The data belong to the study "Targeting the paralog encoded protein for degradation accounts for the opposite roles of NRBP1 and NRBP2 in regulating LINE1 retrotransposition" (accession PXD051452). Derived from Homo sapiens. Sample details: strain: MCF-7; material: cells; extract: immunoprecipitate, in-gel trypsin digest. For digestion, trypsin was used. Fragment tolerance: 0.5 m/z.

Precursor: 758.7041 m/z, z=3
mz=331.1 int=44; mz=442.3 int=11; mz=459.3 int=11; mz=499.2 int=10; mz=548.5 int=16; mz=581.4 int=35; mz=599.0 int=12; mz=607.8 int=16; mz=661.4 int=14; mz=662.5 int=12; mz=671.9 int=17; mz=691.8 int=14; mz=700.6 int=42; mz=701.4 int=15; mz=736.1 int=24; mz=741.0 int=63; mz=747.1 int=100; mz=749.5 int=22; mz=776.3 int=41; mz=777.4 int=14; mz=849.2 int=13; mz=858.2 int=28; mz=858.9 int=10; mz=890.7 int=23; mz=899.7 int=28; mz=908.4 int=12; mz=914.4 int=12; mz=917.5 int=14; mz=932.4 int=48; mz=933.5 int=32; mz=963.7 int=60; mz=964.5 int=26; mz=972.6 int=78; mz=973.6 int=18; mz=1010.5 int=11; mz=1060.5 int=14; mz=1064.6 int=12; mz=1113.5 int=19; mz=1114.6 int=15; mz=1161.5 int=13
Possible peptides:
1. [+42.0106]-VNWKADGNSVTQGVDTTQPSK - 0.65
2. another sequence or form - 0.35
Measured neutral mass: 2273.090 Da
Assigned peaks: {"331.1": "y3", "442.3": "b3 or y4-17", "459.3": "y4", "581.4": "y11^2", "599.0": "b11-18^2", "607.8": "b11^2", "661.4": "y6", "671.9": "b12^2", "700.6": "b13^2", "741.0": "b14-18^2", "776.3": "y7", "777.4": "y7 isotope", "858.2": "b16^2", "914.4": "y9-18", "932.4": "y9", "933.5": "y9 isotope", "963.7": "b18-18^2", "972.6": "b18^2", "1060.5": "y10", "1064.6": "b20^2", "1113.5": "b10", "1114.6": "b10 isotope", "1161.5": "y11"}